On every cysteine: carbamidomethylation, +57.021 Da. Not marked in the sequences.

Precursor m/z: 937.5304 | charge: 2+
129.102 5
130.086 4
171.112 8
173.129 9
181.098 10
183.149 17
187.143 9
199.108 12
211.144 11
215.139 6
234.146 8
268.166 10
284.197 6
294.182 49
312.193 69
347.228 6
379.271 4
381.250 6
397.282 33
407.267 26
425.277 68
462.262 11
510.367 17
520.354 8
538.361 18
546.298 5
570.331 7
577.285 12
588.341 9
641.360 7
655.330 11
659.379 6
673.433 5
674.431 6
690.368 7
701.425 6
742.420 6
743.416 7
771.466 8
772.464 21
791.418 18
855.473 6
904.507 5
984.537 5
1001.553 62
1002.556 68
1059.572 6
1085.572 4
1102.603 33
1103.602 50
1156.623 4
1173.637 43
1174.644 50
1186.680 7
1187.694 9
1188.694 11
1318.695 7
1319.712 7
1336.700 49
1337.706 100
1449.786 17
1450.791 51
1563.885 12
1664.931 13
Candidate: LPTIIYATPITLDDLSK (firm)
Chemical formula: C87H144N18O27 | Error: +0.8 ppm | Share of listed intensity explained: 70% | Bond coverage: 14 of 16 | Stretches of unproven order: L1-P2, S16-K17
What each peak is: 312.193 -> b3, 425.277 -> b4, 1002.556 -> y9 13C, 1001.553 -> y9, 1174.644 -> y11 13C, 1336.700 -> y12, 294.182 -> b3-H2O, 1173.637 -> y11, 1102.603 -> y10, 397.282 -> a4, 407.267 -> b4-H2O, 772.464 -> b7, 791.418 -> y7, 538.361 -> b5, 1449.786 -> y13, 510.367 -> a5, 183.149 -> a2, 577.285 -> y5, 199.108 -> PT internal, 655.330 -> PITLDD internal, 211.144 -> b2, 462.262 -> y4, 181.098 -> PT-H2O internal, 187.143 -> TI-CO internal, 588.341 -> PTIIY internal, 234.146 -> y2, 520.354 -> b5-H2O, 171.112 -> PT-CO internal, 690.368 -> y6, 1318.695 -> y12-H2O, 701.425 -> b6, 347.228 -> y3, 284.197 -> a3, 659.379 -> PTIIYA internal, 215.139 -> TI internal, 904.507 -> y8, 129.102 -> y1-H2O, 673.433 -> a6, 1085.572 -> y10-NH3, 130.086 -> y1-NH3

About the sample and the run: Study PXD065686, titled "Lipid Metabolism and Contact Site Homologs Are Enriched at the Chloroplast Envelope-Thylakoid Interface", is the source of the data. Organism(s): Lathyrus oleraceus. Conditions of this sample: material: chloroplast membrane fraction; extract: sucrose gradient membrane fraction, in-gel tryptic digest. The proteins had been digested by trypsin. The spectra were recorded on Orbitrap Eclipse.